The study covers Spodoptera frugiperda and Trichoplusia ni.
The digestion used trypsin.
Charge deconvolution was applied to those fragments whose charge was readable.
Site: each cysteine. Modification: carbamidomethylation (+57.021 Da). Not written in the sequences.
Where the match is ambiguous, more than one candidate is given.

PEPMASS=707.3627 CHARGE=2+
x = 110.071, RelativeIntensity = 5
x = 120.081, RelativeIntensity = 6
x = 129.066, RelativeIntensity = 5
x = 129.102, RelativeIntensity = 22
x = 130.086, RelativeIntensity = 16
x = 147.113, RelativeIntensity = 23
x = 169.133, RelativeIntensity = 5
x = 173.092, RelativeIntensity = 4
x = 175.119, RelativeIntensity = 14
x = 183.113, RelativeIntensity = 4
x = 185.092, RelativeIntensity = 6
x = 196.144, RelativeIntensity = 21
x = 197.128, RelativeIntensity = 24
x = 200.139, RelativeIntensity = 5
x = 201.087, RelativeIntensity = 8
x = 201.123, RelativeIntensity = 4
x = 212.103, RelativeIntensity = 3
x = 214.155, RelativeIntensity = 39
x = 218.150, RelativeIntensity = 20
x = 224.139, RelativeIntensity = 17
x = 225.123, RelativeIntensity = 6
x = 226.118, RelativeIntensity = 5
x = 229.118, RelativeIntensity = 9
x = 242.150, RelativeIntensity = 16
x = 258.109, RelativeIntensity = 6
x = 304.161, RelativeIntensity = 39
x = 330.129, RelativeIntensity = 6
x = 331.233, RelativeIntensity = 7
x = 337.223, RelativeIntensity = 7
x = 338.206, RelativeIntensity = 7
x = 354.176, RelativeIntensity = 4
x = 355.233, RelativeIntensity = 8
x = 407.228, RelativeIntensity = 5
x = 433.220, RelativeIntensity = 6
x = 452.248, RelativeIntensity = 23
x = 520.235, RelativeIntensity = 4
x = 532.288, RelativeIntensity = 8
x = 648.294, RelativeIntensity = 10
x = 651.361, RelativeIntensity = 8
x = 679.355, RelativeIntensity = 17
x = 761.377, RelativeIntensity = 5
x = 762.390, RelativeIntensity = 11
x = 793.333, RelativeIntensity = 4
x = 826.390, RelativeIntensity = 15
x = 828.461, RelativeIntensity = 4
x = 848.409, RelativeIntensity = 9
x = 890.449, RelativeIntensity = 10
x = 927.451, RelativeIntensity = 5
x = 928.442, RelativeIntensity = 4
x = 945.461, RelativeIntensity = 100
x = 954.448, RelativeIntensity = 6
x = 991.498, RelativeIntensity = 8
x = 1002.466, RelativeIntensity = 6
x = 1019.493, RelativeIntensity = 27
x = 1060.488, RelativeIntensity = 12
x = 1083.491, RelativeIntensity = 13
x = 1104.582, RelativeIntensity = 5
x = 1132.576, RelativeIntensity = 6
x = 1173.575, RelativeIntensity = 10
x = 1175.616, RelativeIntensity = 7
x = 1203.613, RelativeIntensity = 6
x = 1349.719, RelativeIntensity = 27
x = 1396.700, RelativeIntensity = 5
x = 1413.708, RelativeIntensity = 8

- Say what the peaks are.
  y1 +K = 147.11; y2 +A = 218.15; y3 +L = 331.23; b3 +RFE = 433.22; b4 +V = 532.29; b5 +F = 679.36; b6 +M(ox) = 826.39; b7 +Q = 954.45; b8 +E = 1083.49; y1-H2O = 129.10; y1-NH3 = 130.09; y2-H2O = 200.14; y2-NH3 = 201.12; b6-CH4SO = 762.39; b7-CH4SO = 890.45; b8-CH4SO = 1019.49; b9-CH4SO = 1132.58; b10-CH4SO = 1203.61; a5 = 651.36; immonium F = 120.08

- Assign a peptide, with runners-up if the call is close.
  RFEVFM(ox)QELAK - very high, 99%

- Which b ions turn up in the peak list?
  b3, b4, b5, b6, b7 and b8.

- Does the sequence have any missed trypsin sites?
  1 in total, after R1.

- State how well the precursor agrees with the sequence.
  The theoretical value, m/z 707.3634, yields a relative error of -1.0 ppm.

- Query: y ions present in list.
  y1, y2 and y3.